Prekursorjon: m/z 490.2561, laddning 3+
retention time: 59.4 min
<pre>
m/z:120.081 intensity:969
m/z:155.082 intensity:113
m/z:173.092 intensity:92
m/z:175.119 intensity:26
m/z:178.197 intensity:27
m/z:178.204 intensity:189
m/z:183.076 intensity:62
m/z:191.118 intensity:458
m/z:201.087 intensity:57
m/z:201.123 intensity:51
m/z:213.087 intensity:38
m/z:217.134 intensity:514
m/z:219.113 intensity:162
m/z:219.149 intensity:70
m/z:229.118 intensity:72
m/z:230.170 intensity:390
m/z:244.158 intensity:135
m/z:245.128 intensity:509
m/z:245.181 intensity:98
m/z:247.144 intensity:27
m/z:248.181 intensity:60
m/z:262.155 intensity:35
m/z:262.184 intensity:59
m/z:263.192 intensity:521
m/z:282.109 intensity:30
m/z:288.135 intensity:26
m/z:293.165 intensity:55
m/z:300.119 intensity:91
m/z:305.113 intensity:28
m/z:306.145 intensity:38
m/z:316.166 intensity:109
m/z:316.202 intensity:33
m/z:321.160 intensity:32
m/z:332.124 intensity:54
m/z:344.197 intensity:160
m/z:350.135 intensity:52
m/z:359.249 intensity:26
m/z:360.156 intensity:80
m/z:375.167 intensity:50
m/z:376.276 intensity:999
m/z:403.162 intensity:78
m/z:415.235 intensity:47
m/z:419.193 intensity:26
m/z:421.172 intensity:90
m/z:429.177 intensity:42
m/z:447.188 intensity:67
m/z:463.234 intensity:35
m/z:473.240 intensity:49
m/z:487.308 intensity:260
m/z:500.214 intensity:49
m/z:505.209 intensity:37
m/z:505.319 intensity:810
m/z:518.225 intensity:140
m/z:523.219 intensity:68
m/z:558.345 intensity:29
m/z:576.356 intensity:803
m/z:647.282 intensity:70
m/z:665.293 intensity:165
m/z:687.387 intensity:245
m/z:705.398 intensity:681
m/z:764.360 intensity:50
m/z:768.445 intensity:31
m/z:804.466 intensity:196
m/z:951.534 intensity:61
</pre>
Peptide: AFSDPFVEAEK[+229.1629], probability 0.99
Modified residues: a TMT 6/10/11-plex tag on K11
Formula: C65[13C]4H102N13[15N]O21
Calculated monoisotopic mass: 1467.7449 Da
Precursor error: +1.1 ppm
Matched intensity: 84%
Backbone bonds with an ion: 9 of 10
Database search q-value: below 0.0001
From protein: Heat shock 70 kDa protein 4 (Hspa4, Q61316)
Protein positions: 74-84
Organism: Mus musculus
Identified fragments: 120.081 [F immonium] | 173.092 [internal EA-CO] | 183.076 [internal EA-H2O] | 191.118 [a2] | 201.087 [internal EA] | 201.123 [internal VE-CO] | 213.087 [internal DP] | 217.134 [internal PF-CO] | 219.113 [b2] | 219.149 [internal FV-CO] | 229.118 [internal VE] | 230.170 [cleaved tag] | 244.158 [y2-H2O++] | 245.128 [internal PF] | 247.144 [internal FV] | 282.109 [internal SDP-H2O] | 288.135 [b3-H2O] | 300.119 [internal SDP] | 306.145 [b3] | 332.124 [internal FSD-H2O] | 344.197 [y4-H2O++] | 350.135 [internal FSD] | 359.249 [y1-NH3] | 360.156 [internal DPF] | 376.276 [y1] | 403.162 [b4-H2O] | 421.172 [b4] | 447.188 [internal FSDP] | 473.240 [internal PFVE] | 487.308 [y2-H2O] | 500.214 [b5-H2O] | 505.319 [y2] | 518.225 [b5] | 558.345 [y3-H2O] | 576.356 [y3] | 647.282 [b6-H2O] | 665.293 [b6] | 687.387 [y4-H2O] | 705.398 [y4] | 764.360 [b7] | 804.466 [y5] | 951.534 [y6]

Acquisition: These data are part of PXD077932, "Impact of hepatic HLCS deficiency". The sample was taken from Mus musculus. Sample details: run type: fraction series; material: liver; genotype: Hlcs floxed; time: 24 h fasted; tmt mix: eGFP-injected control and iCre-injected Hlcs liver knockout; fraction: 23. Digestion was done with trypsin. Acquired on Orbitrap Fusion Lumos with HCD.